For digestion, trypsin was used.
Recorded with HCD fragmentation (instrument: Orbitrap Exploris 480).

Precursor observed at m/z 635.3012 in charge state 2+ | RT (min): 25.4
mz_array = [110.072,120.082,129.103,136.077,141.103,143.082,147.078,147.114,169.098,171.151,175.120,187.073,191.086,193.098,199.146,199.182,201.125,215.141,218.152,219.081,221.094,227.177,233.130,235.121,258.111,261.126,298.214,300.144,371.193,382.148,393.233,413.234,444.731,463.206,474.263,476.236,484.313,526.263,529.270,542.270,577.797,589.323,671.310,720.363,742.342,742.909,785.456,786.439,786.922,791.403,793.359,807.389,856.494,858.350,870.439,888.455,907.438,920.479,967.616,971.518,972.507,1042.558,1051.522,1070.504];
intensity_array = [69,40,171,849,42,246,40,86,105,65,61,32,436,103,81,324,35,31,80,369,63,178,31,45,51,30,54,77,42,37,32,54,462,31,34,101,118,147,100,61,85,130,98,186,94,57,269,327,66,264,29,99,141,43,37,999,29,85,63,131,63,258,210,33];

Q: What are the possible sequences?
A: SMYPAMIEEAK
Confidence in the match: 99%

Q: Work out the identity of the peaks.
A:
147.11 y1
218.15 y2
476.24 y4
589.32 y5
720.36 y6
791.40 y7
888.46 y8
444.73 y8²⁺
1051.52 y9
526.26 y9²⁺
219.08 b2
382.15 b3
129.10 y1-H2O
201.13 y2-NH3
870.44 y8-H2O
191.09 a2
141.10 int PA-CO
169.10 int PA
233.13 int YP-CO
261.13 int YP
463.21 int MYPA
542.27 int PAMIE
671.31 int PAMIEE
136.08 Imm-Y
Apparently also in the isolation window: LLADAPTLAVER [z=2] - y1 175.12, b2 227.18, b3 298.21, y7 785.46, y8 856.49, y9 971.52, y10 1042.56